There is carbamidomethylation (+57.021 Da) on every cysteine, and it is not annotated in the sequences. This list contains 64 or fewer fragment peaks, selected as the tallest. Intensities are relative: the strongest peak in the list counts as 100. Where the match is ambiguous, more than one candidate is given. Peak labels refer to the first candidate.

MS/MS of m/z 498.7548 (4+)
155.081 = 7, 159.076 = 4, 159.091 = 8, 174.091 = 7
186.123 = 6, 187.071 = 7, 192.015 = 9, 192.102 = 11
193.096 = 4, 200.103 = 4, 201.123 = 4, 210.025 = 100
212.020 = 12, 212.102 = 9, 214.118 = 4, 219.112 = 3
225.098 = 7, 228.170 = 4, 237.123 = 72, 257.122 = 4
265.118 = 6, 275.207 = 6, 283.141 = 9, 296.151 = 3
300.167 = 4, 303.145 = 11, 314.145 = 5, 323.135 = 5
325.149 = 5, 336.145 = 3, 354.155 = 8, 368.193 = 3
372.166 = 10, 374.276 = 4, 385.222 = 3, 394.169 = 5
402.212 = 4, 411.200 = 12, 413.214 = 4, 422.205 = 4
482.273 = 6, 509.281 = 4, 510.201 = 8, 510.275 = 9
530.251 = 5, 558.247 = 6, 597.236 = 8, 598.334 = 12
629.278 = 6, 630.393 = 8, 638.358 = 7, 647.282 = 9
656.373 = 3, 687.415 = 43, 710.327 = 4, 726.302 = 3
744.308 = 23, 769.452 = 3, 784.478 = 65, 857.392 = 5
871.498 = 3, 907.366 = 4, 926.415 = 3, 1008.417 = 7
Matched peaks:
* 237.123 = a2
* 687.415 = y7
* 411.200 = PGGAQ internal
* 372.166 = FSH internal
* 283.141 = PGGA internal
* 212.102 = PGG internal
* 159.091 = imm W
* 630.393 = y6
* 354.155 = FSH-H2O internal
* 1008.417 = b8
* 265.118 = b2
* 275.207 = y2
* 558.247 = FSHW internal
* 314.145 = GGAQ internal
* 710.327 = b13++
* 257.122 = GAQ internal
* 374.276 = y3
* 871.498 = y9
Best match: TYFSHWADLSPGGAQVKK
ID confidence: high
Elemental formula: C92H134N24O26 | Bond coverage: 8 of 17 | Measured neutral mass: 1990.990 Da

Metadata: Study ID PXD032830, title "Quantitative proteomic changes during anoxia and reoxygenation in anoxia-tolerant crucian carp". The study asks how the proteome of the anoxia-tolerant crucian carp responds to anoxia and reoxygenation. Brain, heart and liver from fish kept in normoxia, five days of anoxia, or five days of anoxia plus one day of reoxygenation (six fish per group) were analysed by label-free proteomics. The sample: organism: Carassius carassius. Protease for the digest: trypsin. Data were collected on Q Exactive.